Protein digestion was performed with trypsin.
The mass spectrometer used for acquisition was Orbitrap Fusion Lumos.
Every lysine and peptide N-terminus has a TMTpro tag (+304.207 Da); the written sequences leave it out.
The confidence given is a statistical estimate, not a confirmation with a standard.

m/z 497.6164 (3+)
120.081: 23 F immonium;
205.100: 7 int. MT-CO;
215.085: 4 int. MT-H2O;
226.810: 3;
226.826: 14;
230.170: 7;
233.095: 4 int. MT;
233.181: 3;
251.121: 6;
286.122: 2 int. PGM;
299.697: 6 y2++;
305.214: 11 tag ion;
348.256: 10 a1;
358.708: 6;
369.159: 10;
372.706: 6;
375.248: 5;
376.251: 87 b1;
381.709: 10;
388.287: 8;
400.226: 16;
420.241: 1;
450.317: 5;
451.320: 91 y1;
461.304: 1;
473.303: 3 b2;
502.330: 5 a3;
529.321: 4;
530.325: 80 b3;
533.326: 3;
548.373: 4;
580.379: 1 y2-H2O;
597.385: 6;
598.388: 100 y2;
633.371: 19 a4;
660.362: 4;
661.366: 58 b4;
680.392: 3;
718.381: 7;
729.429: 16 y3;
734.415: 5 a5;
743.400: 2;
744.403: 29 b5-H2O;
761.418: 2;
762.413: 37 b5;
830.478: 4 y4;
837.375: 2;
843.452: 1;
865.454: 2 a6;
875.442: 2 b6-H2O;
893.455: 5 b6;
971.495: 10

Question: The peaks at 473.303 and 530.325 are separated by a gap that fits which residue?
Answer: Spacing 57.022 -> glycine (G), residue mass 57.021.

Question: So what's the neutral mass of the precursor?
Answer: The neutral mass is 1489.827 Da, from (m/z − 1.00728) × 3.

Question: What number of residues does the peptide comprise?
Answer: A total of 8 residues.

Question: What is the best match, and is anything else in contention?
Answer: APGMTMFK (confident)

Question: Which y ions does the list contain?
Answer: y1, y2, y3 and y4.